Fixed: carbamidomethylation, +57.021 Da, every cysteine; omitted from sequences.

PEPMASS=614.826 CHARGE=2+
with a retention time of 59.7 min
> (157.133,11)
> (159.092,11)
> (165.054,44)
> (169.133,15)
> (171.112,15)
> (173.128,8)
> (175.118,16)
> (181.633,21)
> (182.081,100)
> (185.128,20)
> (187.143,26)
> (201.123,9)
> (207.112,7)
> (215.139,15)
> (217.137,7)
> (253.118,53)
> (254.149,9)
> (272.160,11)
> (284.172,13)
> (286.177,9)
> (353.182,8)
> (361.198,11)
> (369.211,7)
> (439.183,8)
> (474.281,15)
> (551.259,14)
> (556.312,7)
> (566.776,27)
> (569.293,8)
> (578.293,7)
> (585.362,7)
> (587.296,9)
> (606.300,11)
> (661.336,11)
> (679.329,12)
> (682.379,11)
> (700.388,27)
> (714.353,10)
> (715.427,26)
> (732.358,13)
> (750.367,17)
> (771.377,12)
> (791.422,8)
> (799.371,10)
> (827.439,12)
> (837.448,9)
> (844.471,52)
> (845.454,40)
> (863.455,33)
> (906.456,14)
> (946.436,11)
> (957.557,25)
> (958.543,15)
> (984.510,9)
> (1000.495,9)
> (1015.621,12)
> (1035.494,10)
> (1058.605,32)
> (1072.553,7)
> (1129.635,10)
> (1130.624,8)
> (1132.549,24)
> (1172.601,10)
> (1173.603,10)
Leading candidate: LALTTAEYLAY
Estimated confidence: 99%
PTMs: none
Molecular formula: C58H89N11O18
Calculated monoisotopic mass: 1227.6387 Da
Matched intensity: 25%
Backbone bonds with an ion: 5 of 10
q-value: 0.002
Protein match: V-type proton ATPase subunit B (VMA2, P16140)
Residues: 258-268
Taxon: Saccharomyces cerevisiae
Cleavage: one end was not made by the enzyme
Order taken from the database: L1-A2, L3-E7
Assigned peaks:
- 182.08: y1
- 253.12: y2
- 185.13: b2
- 700.39: b7
- 863.46: b8
- 682.38: b7-H2O
- 157.13: a2
- 286.18: internal-ALT

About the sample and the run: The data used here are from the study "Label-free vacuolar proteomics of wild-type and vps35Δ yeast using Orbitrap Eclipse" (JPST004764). Derived from Saccharomyces cerevisiae. Sample details: strain: BY4741; material: isolated vacuoles; genotype: vps35 deletion; time: stationary phase. Proteolytic enzyme: trypsin. Instrument: Orbitrap Eclipse; fragmentation: HCD.